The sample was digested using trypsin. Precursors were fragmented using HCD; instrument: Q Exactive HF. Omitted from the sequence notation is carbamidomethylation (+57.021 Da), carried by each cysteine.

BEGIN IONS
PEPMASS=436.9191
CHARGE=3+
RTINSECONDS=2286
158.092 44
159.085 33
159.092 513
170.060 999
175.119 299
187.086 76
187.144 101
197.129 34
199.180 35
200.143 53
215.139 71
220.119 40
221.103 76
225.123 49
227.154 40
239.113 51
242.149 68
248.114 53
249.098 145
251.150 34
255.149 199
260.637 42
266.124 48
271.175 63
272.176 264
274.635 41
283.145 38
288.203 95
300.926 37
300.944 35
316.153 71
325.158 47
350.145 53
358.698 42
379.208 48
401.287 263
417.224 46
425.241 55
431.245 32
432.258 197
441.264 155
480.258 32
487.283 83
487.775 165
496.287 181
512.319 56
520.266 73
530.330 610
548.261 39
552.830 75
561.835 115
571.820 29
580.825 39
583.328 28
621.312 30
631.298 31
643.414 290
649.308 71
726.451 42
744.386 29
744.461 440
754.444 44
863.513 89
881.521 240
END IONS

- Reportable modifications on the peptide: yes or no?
  Modifications to report: none.

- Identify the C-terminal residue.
  Residue: arginine (R).

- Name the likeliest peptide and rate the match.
  1. WIQHTIEILR (confidence 99%)

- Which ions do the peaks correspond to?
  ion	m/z
y1-17	158.092
immonium W	159.092
y1	175.119
int(TI-28)	187.144
int(TI-18)	197.129
int(TI)	215.139
int(HT-18)	221.103
int(HT)	239.113
int(IQ)	242.149
int(QH)	266.124
y2-17	271.175
a2	272.176
b4-17^2+	274.635
b4^2+	283.145
y2	288.203
b5-17^2+	325.158
int(IQH)	379.208
y3	401.287
p-17^3+	431.245
y7-18^2+	432.258
y7^2+	441.264
int(IQHT)	480.258
y8-18^2+	496.287
y4-18	512.319
y4	530.330
b4-17	548.261
y9-18^2+	552.830
y9^2+	561.835
y5	643.414
b5-17	649.308
y6-18	726.451
y6	744.461
y7-18	863.513
y7	881.521

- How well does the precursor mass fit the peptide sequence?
  Referenced to the computed m/z of 436.9189, the error is +0.4 ppm.

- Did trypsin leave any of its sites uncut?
  No missed cleavages.

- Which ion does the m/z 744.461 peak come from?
  m/z 744.461 is identified as y6, representing the last 6 residues (TIEILR), charge 1+.